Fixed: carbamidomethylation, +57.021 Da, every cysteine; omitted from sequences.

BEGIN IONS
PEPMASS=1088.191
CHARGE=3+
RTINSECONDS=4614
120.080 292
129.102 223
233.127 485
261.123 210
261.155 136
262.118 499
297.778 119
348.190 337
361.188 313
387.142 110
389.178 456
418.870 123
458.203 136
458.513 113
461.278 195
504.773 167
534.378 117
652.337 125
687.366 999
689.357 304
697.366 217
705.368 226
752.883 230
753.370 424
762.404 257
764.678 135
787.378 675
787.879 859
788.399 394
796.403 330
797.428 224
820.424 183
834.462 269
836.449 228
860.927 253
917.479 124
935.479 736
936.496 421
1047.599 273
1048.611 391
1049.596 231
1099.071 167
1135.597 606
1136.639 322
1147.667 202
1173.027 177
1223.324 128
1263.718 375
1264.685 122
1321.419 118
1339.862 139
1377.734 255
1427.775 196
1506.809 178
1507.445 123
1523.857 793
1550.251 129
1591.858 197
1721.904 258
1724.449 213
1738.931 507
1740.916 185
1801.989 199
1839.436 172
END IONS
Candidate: FNVLHWHIVDDQ(+0.98)SFPYQSITFPELSNK
How sure: 0.65
Alternatives: FNVLHWHIVDDQSFPYQSITFPELSNK isolated at M+1 (0.15); FNVLHWHIVDDQSFPYQ(+0.98)SITFPELSNK (0.05)
From protein: Beta-hexosaminidase subunit beta (HEXB, P07686); Neutral mass: 3261.551 Da
Annotation (best match): imm(F) 120.080, y1-H2O+ 129.102, y2+ 261.155, b2+ 262.118, y3+ 348.190, b3+ 361.188, y4+ 461.278, y6+ 687.366, b12++ 753.370, y13++ 762.404, b13-H2O++ 787.879, y8-H2O+ 917.479, y8+ 935.479, y10+ 1135.597, b26-NH3++ 1550.251

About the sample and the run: Source species: Homo sapiens. Cleavage enzyme: trypsin. Acquired with HCD fragmentation.